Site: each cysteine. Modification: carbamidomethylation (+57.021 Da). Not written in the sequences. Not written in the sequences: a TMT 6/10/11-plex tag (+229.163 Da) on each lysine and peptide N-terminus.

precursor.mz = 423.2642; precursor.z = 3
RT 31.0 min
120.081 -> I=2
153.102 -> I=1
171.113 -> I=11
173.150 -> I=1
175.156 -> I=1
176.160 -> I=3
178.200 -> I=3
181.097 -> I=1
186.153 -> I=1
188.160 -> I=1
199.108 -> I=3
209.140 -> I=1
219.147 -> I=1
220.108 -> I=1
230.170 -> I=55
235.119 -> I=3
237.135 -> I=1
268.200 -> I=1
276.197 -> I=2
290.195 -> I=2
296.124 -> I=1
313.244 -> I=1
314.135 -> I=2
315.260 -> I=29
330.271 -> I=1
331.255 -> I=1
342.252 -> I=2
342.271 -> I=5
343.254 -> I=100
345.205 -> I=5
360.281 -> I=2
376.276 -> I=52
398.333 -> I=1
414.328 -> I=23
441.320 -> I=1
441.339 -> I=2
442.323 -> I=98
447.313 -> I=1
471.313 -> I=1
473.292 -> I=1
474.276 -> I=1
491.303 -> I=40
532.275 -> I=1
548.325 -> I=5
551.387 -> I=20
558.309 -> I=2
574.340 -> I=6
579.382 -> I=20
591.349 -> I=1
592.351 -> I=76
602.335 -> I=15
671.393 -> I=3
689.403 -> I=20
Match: LVHPTDK (0.99)
Modifications: only the fixed ones; Chemical formula: C52[13C]8H100N12[15N]2O15; Theoretical neutral mass: 1266.7702 Da; Precursor mass error: +0.5 ppm; Share of listed intensity explained: 90%; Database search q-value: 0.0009; Neutral mass: 1266.771 Da
Assigned peaks:
120.081 -> I=2 [?]
153.102 -> I=1 [?]
171.113 -> I=11 [internal PT-28]
173.150 -> I=1 [?]
175.156 -> I=1 [?]
176.160 -> I=3 [?]
178.200 -> I=3 [?]
181.097 -> I=1 [internal PT-18]
186.153 -> I=1 [?]
188.160 -> I=1 [?]
199.108 -> I=3 [internal PT]
209.140 -> I=1 [internal VH-28]
219.147 -> I=1 [?]
220.108 -> I=1 [?]
230.170 -> I=55 [tag ion]
235.119 -> I=3 [internal HP]
237.135 -> I=1 [internal VH]
268.200 -> I=1 [?]
276.197 -> I=2 [?]
290.195 -> I=2 [b3^2+]
296.124 -> I=1 [internal PTD-18]
313.244 -> I=1 [?]
314.135 -> I=2 [internal PTD]
315.260 -> I=29 [a1]
330.271 -> I=1 [?]
331.255 -> I=1 [?]
342.252 -> I=2 [?]
342.271 -> I=5 [?]
343.254 -> I=100 [b1]
345.205 -> I=5 [y4^2+]
360.281 -> I=2 [?]
376.276 -> I=52 [y1]
398.333 -> I=1 [?]
414.328 -> I=23 [a2]
441.320 -> I=1 [?]
441.339 -> I=2 [?]
442.323 -> I=98 [b2]
447.313 -> I=1 [?]
471.313 -> I=1 [?]
473.292 -> I=1 [y2-18]
474.276 -> I=1 [y2-17]
491.303 -> I=40 [y2]
532.275 -> I=1 [?]
548.325 -> I=5 [?]
551.387 -> I=20 [a3]
558.309 -> I=2 [?]
574.340 -> I=6 [y3-18]
579.382 -> I=20 [b3]
591.349 -> I=1 [?]
592.351 -> I=76 [y3]
602.335 -> I=15 [?]
671.393 -> I=3 [y4-18]
689.403 -> I=20 [y4]

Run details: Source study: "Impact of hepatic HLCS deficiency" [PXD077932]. Taxonomy: Mus musculus. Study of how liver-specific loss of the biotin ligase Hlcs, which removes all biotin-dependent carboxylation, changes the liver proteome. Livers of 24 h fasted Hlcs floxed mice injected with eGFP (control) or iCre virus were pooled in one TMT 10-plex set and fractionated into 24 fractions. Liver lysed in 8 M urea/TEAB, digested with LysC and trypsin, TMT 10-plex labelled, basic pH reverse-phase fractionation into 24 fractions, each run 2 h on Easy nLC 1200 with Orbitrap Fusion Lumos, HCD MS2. Experimental condition: run type: fraction series; material: liver; genotype: Hlcs floxed; time: 24 h fasted; tmt mix: eGFP-injected control and iCre-injected Hlcs liver knockout; fraction: 7. For digestion, trypsin was used. Instrument: Orbitrap Fusion Lumos, HCD.